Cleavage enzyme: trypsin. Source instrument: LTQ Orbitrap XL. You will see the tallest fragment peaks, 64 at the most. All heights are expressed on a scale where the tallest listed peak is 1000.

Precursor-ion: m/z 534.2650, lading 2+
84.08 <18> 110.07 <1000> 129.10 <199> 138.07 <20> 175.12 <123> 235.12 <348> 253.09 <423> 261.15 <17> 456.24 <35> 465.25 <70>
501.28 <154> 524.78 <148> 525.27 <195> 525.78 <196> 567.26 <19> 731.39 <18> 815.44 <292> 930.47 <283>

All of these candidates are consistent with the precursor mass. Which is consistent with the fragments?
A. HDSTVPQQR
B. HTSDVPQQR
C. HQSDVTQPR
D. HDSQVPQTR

Which one? D, HDSQVPQTR. Ion types: b and y; matched: 4 for A, 2 for B, 4 for C and 6 for D.

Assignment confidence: secure
Fragment ions: 110.07: imm. H, 253.09: b2, 815.44: y7, 930.47: y8, 501.28: y4, 175.12: y1, 567.26: b5